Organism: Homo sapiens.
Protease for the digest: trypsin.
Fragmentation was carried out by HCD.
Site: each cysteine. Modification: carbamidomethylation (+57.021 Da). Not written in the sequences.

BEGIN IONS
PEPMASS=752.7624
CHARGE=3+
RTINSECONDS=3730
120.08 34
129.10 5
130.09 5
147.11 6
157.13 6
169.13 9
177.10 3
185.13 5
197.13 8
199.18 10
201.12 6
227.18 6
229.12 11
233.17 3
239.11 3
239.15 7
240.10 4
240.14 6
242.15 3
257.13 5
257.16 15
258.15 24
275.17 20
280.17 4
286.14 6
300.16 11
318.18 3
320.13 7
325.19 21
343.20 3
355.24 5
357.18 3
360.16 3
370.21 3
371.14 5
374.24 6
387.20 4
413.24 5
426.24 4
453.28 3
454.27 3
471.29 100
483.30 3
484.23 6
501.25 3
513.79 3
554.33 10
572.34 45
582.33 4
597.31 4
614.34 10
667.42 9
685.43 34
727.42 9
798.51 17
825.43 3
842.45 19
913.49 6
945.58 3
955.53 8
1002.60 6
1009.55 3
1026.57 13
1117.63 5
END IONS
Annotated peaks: 147.11 -> y1 +K, 275.17 -> y2 +Q, 374.24 -> y3 +V, 471.29 -> y4 +P, 572.34 -> y5 +T, 685.43 -> y6 +L, 798.51 -> y7 +L, 945.58 -> y8 +F, 1002.60 -> y9 +G, 1117.63 -> y10 +D, 227.18 -> b2 +LL, 355.24 -> b3 +Q, 483.30 -> b4 +Q, 614.34 -> b5 +M, 727.42 -> b6 +I, 842.45 -> b7 +D, 955.53 -> b8 +I, 1026.57 -> b9 +A, 129.10 -> y1-18, 130.09 -> y1-17, 257.16 -> y2-18, 258.15 -> y2-17, 453.28 -> y4-18, 454.27 -> y4-17, 554.33 -> y5-18, 667.42 -> y6-18, 597.31 -> b5-17, 825.43 -> b7-17, 1009.55 -> b9-17, 199.18 -> a2, 157.13 -> internal IA-28, 169.13 -> internal PV-28, 185.13 -> internal IA, 197.13 -> internal PV, 201.12 -> internal ID-28, 229.12 -> internal ID, 242.15 -> internal LQ, 257.13 -> internal QQ, 286.14 -> internal IDG, 300.16 -> internal DIA, 318.18 -> internal GFL, 320.13 -> internal DGF, 325.19 -> internal PVQ, 357.18 -> internal AIDG, 360.16 -> internal MID, 370.21 -> internal LQQ, 413.24 -> internal IDIA, 426.24 -> internal TPVQ, 501.25 -> internal LQQM, 120.08 -> F immonium
Proposed peptide: LLQQMIDIAIDGFLLTPVQK
Assignment confidence: 0.99
Other possibilities: nothing close
Formula: C104H174N24O29S
Precursor error: +2.4 ppm
Bonds covered: 18 of 19
Neutral mass: 2255.265 Da